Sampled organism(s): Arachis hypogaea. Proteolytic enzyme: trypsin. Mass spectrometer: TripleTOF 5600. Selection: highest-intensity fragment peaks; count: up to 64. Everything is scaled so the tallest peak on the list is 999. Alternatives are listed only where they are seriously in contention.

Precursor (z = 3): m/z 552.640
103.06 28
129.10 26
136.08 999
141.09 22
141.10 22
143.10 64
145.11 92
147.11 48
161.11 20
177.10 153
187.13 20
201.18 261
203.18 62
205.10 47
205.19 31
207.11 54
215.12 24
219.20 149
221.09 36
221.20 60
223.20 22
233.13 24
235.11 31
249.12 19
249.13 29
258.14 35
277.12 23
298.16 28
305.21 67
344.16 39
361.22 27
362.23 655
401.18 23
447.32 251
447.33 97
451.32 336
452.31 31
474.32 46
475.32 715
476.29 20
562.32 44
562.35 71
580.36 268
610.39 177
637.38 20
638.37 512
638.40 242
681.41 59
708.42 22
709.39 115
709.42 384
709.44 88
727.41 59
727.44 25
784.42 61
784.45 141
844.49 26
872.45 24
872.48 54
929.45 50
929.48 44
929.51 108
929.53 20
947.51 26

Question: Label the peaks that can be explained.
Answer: 451.32 = y1 | 580.36 = y2 | 727.44 = y3 | 784.45 = y4 | 947.51 = y5 | 362.23 = b1 | 475.32 = b2 | 638.37 = b3 | 709.42 = b4 | 872.48 = b5 | 929.51 = b6 | 562.35 = y2-H2O | 447.32 = a2 | 610.39 = a3 | 844.49 = a5 | 221.09 = int(YG) | 136.08 = imm Y | 305.21 = cleaved tag

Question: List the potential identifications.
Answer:
* (itraq8)-GIYAYGFEK(itraq8) 99%